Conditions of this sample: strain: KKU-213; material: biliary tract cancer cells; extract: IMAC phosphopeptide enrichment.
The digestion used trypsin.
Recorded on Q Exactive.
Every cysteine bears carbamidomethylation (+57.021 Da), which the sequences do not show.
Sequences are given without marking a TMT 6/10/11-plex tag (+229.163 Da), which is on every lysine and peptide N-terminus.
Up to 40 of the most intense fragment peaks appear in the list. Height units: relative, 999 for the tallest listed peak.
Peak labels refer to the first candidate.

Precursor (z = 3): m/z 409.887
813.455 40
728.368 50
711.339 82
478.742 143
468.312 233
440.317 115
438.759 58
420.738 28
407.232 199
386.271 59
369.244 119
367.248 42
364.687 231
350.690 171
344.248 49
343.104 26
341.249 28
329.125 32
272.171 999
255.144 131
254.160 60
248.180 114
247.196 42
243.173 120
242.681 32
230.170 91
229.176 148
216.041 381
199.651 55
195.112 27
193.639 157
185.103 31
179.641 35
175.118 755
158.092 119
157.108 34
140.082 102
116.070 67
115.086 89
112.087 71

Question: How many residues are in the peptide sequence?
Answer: Peptide length = 7 residues.

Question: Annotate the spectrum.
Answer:
175.118	y1
272.171	y2
386.271	b1
193.639	b1(2+)
243.173	b2(2+)
728.368	b3
364.687	b3(2+)
478.742	b5(2+)
157.108	y1-H2O
158.092	y1-NH3
254.160	y2-H2O
255.144	y2-NH3
468.312	b2-NH3
711.339	b3-NH3
343.104	internal VY(+79.97)
112.087	immonium R-NH3
216.041	immonium Y(ph)
230.170	tag ion

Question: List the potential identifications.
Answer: RVY(+79.97)IDPR (0.99)

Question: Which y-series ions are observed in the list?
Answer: y1 and y2.

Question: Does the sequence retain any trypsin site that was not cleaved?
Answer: Missed cleavages: 1; C-terminal to R1.

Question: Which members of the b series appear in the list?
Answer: b1, b2, b3 and b5.